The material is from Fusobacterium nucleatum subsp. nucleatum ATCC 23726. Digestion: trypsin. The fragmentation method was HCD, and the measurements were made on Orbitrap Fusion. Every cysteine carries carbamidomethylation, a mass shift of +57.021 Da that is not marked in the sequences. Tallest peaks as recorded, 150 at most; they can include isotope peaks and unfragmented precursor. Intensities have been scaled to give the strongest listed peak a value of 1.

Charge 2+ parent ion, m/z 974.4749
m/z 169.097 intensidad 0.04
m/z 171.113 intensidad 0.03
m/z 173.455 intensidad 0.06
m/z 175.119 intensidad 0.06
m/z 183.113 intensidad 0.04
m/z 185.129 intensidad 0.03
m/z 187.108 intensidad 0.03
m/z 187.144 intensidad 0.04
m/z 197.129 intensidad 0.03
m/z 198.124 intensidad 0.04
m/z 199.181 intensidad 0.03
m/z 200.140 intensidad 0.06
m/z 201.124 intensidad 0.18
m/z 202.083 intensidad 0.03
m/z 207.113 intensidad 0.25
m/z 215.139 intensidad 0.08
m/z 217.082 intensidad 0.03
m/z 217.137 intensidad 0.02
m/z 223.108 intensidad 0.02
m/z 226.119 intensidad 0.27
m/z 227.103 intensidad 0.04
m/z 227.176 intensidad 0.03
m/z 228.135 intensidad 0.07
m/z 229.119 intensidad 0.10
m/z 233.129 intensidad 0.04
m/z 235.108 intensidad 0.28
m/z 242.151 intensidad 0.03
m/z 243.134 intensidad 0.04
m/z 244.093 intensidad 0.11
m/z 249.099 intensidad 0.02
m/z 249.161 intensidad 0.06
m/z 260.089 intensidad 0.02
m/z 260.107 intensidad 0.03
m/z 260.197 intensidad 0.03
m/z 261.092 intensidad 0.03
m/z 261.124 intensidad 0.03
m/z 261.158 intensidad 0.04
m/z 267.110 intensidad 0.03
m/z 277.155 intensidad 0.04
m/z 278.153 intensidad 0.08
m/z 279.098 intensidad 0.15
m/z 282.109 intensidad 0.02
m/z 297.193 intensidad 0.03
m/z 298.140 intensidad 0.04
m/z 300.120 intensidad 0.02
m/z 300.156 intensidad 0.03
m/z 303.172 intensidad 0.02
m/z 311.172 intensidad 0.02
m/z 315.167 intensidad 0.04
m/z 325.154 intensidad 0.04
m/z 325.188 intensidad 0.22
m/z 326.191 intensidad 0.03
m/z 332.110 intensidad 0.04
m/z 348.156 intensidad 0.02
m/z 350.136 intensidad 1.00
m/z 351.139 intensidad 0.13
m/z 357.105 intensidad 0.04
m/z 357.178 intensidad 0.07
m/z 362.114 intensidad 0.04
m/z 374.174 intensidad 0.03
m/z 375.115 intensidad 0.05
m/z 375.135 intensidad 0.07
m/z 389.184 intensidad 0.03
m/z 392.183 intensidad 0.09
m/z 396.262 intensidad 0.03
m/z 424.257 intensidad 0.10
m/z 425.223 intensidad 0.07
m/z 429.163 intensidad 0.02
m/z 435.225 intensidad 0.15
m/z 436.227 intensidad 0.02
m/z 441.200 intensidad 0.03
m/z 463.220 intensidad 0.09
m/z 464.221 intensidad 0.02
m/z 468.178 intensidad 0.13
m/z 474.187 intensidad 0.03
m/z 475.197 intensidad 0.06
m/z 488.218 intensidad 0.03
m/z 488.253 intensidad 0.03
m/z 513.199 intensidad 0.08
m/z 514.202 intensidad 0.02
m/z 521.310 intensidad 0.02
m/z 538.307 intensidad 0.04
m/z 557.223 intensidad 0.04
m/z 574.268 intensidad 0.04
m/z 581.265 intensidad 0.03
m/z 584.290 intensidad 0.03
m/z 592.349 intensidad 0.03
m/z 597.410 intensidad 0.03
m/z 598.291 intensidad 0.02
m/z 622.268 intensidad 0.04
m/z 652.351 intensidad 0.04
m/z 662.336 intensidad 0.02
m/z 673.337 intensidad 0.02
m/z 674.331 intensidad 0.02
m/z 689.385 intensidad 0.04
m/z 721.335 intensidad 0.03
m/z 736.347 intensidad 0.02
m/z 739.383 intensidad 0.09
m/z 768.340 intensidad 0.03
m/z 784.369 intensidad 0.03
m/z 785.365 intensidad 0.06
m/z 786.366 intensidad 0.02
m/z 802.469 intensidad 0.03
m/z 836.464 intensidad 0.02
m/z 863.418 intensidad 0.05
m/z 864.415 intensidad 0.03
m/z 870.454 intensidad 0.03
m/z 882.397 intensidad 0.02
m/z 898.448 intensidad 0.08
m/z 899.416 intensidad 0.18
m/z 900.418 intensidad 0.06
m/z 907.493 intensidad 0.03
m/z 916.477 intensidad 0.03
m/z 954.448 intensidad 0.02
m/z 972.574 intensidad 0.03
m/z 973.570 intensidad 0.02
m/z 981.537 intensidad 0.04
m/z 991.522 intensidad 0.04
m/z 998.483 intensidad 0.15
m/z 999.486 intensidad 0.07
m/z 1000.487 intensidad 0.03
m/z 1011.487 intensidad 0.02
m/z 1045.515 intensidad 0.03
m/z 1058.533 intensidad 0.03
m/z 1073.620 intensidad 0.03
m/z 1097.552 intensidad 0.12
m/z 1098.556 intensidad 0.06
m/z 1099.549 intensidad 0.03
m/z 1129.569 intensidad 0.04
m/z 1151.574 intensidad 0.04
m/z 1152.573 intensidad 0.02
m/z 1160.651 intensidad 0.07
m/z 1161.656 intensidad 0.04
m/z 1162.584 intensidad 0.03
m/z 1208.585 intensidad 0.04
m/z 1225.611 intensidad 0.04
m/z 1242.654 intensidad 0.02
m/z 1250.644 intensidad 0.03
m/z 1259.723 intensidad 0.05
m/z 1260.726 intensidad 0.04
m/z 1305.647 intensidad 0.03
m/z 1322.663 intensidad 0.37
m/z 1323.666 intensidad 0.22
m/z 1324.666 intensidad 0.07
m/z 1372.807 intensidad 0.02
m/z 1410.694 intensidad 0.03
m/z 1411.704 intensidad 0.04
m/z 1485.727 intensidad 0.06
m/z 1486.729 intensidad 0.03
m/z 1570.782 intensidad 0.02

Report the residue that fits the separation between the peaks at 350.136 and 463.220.
The gap comes to 113.084. The residue that fits is leucine or isoleucine (L/I), residue mass 113.084.

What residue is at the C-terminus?
Lysine (K)

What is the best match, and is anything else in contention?
AYDIYPQVVCSNLFMK (99%)

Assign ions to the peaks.
ion	m/z
a2	207.11
b2	235.11
y2-17	261.12
y2	278.15
int(SNL)	315.17
int(PQV)	325.19
int(PQV) iso1	326.19
b3	350.14
b3 iso1	351.14
int(CSN)	362.11
int(YPQ)	389.18
int(YDI)	392.18
int(PQVV)	424.26
y3	425.22
a4	435.23
a4 iso1	436.23
b4	463.22
b4 iso1	464.22
int(CSNL)	475.20
int(YPQV)	488.25
y4	538.31
int(PQVVC)	584.29
y5	652.35
y6	739.38
y7	899.42
y7 iso1	900.42
y8	998.48
y8 iso1	999.49
y8 iso2	1000.49
y9	1097.55
y9 iso1	1098.56
y10-17	1208.59
y10	1225.61
y11-17	1305.65
y11	1322.66
y11 iso1	1323.67
y11 iso2	1324.67
y12	1485.73
y12 iso1	1486.73

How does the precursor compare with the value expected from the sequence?
The theoretical value, m/z 974.4708, yields a relative error of +4.2 ppm.

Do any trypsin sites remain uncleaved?
None.